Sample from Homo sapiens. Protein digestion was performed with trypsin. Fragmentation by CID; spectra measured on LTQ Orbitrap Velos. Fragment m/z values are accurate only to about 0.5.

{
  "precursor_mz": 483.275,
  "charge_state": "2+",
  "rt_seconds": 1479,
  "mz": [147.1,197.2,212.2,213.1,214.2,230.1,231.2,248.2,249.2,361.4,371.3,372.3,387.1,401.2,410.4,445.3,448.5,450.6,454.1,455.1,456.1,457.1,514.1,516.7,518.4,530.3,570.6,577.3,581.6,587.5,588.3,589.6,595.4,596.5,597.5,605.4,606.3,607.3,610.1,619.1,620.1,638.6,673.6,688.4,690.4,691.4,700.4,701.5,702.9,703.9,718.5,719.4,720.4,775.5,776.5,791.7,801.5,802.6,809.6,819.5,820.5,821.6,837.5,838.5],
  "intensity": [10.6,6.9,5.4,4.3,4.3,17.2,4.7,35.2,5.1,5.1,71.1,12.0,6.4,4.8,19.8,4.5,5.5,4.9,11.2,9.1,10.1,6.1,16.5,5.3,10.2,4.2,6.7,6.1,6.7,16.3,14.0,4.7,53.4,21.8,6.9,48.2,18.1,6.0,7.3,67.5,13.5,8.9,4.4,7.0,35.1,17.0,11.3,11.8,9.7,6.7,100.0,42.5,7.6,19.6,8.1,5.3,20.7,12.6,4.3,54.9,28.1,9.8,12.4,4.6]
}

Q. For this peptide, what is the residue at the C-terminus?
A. Lysine [K].

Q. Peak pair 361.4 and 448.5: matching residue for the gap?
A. Taking the difference yields 87.1, in agreement with serine (S), residue mass 87.0.

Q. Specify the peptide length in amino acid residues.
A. Its length is 8 residues.

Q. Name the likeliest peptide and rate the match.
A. RVDFSITK
Certainty: 99%

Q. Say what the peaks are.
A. y1 147.1, y2 248.2, y3 361.4, y4 448.5, y5 595.4, y7 809.6, b3 371.3, b4 518.4, b5 605.4, b6 718.5, b7 819.5, b7^2+ 410.4, y2-H2O 230.1, b5-H2O 587.5, b6-H2O 700.4, b6-NH3 701.5, b7-H2O 801.5, b3 isotope 372.3, y5 isotope 596.5, b5 isotope 606.3, b6 isotope 719.4, b7-H2O isotope 802.6, b7 isotope 820.5

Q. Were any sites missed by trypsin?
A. Missed sites: 1, after R1.

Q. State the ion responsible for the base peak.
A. m/z 718.5: b6, the first 6 residues (RVDFSI), charge 1+.

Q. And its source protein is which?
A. Transformer-2 protein homolog beta (TRA2B, P62995), residues 190 to 197.